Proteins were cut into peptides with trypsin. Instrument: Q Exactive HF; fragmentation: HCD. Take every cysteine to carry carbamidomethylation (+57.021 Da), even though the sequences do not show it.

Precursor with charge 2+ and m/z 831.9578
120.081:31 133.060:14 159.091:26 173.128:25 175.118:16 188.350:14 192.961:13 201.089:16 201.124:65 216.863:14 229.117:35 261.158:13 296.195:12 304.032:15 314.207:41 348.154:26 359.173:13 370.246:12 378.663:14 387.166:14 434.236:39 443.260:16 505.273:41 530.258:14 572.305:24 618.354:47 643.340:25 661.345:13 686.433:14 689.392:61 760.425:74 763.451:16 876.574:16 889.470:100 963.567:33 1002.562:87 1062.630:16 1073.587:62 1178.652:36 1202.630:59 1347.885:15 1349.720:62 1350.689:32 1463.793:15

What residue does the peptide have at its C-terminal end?
It is arginine (R).

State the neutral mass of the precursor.
1661.901 Da, which is the difference m/z − 1.00728 multiplied by 2.

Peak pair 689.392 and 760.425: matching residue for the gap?
Difference 71.033, in line with alanine (A) (residue mass 71.037).

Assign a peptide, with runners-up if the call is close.
SIIFEAIEAALASATR (99%)

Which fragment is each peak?
889.470: y9, 1002.562: y10, 760.425: y8, 201.124: b2, 1073.587: y11, 1349.720: y13, 689.392: y7, 1202.630: y12, 618.354: y6, 314.207: b3, 505.273: y5, 434.236: y4, 120.081: Imm-F, 348.154: FEA internal, 173.128: a2, 643.340: b6-H2O, 572.305: b5-H2O, 201.089: EA internal, 175.118: y1, 443.260: b4-H2O, 261.158: IF internal, 661.345: b6, 296.195: b3-H2O

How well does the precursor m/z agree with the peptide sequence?
With a calculated m/z of 831.9567, the error comes to +1.3 ppm.